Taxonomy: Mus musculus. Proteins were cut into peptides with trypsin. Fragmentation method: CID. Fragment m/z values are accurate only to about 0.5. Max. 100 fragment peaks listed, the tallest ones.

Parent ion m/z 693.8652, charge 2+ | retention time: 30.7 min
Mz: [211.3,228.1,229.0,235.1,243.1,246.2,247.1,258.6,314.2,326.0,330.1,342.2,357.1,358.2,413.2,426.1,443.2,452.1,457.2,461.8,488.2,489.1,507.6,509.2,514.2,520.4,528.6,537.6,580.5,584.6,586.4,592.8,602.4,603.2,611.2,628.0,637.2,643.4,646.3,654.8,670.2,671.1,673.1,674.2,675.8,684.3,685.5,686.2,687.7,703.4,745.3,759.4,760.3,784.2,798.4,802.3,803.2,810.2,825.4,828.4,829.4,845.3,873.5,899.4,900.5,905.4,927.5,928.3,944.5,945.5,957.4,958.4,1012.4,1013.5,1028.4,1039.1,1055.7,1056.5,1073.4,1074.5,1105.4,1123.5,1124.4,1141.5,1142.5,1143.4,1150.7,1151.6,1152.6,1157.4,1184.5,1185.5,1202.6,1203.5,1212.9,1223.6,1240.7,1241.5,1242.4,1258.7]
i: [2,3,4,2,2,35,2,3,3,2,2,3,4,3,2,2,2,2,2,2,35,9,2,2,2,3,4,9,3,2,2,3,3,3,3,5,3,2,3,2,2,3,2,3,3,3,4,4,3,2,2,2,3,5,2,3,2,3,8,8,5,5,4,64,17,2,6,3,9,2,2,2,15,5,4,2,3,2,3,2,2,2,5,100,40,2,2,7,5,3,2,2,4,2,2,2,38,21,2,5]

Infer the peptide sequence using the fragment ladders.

Precursor (2+) at m/z 693.8652: neutral mass 1385.716 Da.

We read the y series from the C-terminus, starting from water plus a proton (19.018):
y2 246.2: +227.2 = possibly A + R, or K/Q + V, or L/I + N
y4 488.2: +242.0 = possibly E + L/I, or K/Q + N
y5 603.2: +115.0 = D
y6 759.4: +156.2 = R
y7 873.5: +114.1 = N
y8 944.5: +71.0 = A
y9 1073.4: +128.9 = E
y10 1202.6: +129.2 = E
Interval from the last y ion to the full peptide (MH+): 184.1 = possibly A + L/I, or P + S

b ladder, starting at 1.007 for a proton, read from the N-terminus:
b? 314.2: +313.2 = a stretch of undetermined residues
b? 514.2: +200.0 = possibly A + E, or L/I + S, or T + V
b? 784.2: +270.0 = possibly N + R
b? 899.4: +115.2 = D
b? 1012.4: +113.0 = L/I
b? 1141.5: +129.1 = E
b? 1240.7: +99.2 = V
Going from the last b ion to the whole peptide (MH+ minus water): 128.0 = K/Q

Combined: (184.1 Da)EEANRDLEV(K/Q). These steps give only the mass of each gap. Each L may be isoleucine.

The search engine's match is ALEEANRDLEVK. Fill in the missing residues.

184.1 = AL (calculated 184.121)
Whole peptide: calculated 1385.715 Da, measured 1385.716.

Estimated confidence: near certain
Assigned peaks: 228.1 y2-H2O | 246.2 y2 | 314.2 b3 | 357.1 y3-H2O | 488.2 y4 | 489.1 y4 iso1 | 514.2 b5 | 537.6 y9++ | 603.2 y5 | 611.2 b6-NH3 | 759.4 y6 | 784.2 b7 | 873.5 y7 | 899.4 b8 | 900.5 b8 iso1 | 927.5 y8-NH3 | 928.3 y8-NH3 iso1 | 944.5 y8 | 945.5 y8 iso1 | 1012.4 b9 | 1013.5 b9 iso1 | 1073.4 y9 | 1074.5 y9 iso1 | 1124.4 b10-NH3 | 1141.5 b10 | 1142.5 b10 iso1 | 1184.5 y10-H2O | 1202.6 y10 | 1203.5 y10 iso1 | 1223.6 b11-NH3 | 1240.7 b11 | 1241.5 b11 iso1